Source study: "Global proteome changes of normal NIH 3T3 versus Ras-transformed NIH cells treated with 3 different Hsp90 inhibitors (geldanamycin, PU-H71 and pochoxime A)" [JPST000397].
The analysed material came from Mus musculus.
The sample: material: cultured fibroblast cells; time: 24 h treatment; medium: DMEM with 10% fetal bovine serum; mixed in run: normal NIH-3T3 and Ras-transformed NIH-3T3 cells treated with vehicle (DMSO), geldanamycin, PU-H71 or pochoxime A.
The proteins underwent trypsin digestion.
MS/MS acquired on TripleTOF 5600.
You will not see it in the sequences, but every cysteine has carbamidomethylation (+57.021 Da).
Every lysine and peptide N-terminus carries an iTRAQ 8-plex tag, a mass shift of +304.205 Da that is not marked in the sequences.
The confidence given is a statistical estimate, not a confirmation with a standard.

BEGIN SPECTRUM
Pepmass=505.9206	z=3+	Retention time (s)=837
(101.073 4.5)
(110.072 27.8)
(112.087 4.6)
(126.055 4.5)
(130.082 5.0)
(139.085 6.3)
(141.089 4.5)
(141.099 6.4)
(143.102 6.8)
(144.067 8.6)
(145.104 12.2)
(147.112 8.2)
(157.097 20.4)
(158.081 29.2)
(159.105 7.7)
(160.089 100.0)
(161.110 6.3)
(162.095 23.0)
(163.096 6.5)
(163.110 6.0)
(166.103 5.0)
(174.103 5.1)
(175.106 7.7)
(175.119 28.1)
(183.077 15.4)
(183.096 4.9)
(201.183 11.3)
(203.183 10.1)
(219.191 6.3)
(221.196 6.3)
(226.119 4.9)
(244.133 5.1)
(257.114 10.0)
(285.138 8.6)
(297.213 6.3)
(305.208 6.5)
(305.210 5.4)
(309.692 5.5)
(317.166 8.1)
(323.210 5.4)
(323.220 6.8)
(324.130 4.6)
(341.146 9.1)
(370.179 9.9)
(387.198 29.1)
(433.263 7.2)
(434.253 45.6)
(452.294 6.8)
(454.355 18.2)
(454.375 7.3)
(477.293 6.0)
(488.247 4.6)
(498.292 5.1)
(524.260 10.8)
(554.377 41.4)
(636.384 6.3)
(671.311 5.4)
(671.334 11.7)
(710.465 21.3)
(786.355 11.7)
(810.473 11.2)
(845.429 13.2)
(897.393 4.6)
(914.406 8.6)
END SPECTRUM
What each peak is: 175.119 y1; 387.198 y3; 524.260 y4; 671.334 y5; 786.355 y6; 914.406 y7; 434.253 b1; 845.429 b5; 370.179 y3-NH3; 897.393 y7-NH3; 477.293 a2; 341.146 PQD internal; 110.072 imm. H; 112.087 imm. R-NH3; 305.210 cleaved tag
Plausible peptides:
- EAPQDFHPDR	0.99
Formula: C59[13C]7H98N19[15N]O21
Monoisotopic mass: 1514.7421 Da
Precursor error: -1.4 ppm
Backbone bonds with an ion: 7 of 9
Protein: Filamin-A (Flna, Q8BTM8)